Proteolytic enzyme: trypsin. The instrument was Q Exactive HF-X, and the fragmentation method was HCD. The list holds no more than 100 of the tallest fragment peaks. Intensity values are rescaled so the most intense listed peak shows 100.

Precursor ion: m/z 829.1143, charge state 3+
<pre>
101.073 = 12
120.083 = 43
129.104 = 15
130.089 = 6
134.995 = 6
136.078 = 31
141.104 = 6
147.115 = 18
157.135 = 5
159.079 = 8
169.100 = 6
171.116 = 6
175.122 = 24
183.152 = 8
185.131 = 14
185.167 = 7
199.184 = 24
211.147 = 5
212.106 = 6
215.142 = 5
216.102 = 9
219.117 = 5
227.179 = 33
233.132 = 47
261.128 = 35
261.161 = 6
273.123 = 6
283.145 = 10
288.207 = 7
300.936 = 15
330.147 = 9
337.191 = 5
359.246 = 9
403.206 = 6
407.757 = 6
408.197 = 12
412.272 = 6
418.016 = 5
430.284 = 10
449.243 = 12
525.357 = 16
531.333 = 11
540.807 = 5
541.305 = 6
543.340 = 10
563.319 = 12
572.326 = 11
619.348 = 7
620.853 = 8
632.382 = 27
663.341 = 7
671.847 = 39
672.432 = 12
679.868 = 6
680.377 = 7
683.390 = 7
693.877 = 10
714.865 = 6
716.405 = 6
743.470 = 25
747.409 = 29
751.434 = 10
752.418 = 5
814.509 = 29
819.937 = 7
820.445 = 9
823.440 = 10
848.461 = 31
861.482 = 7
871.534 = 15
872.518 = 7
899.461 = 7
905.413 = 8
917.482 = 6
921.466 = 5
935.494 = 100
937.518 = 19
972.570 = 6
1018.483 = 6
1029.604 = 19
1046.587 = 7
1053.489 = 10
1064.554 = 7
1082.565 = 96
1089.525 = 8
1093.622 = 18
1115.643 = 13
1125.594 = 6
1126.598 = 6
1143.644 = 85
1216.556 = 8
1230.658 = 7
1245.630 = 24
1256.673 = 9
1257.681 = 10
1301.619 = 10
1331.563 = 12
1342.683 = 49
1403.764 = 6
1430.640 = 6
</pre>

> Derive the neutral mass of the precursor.
M = (m/z − 1.00728) × 3 = 2484.321 Da.

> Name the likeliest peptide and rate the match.
GRVVIFAAGTGNPYFSTDTTAALR (prob. 99%)

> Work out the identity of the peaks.
120.083 Imm-F; 136.078 Imm-Y; 157.135 internal AL-CO; 159.079 internal GT; 175.122 y1; 185.131 internal AL; 212.106 internal NP; 216.102 internal GTG; 219.117 internal FA; 233.132 internal PY-CO; 261.128 internal PY; 273.123 internal TGN; 288.207 y2; 330.147 internal GTGN; 359.246 y3; 407.757 b8^2+; 408.197 internal PYF; 412.272 b4; 430.284 y4; 525.357 b5; 531.333 y5; 563.319 b12-H2O^2+; 572.326 b12^2+; 620.853 b13^2+; 632.382 y6; 671.847 y12^2+; 672.432 b6; 693.877 b14-NH3^2+; 743.470 b7; 747.409 y7; 814.509 b8; 823.440 prec-NH3^3+; 848.461 y8; 871.534 b9; 917.482 y9-H2O; 935.494 y9; 972.570 b10; 1029.604 b11; 1064.554 y10-H2O; 1082.565 y10; 1115.643 a12; 1143.644 b12; 1245.630 y11; 1342.683 y12; 1403.764 b14

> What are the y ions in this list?
y1, y2, y3, y4, y5, y6, y7, y8, y9, y10, y11 and y12.

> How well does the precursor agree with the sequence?
m/z (calc) = 829.0993; error = +18.1 ppm.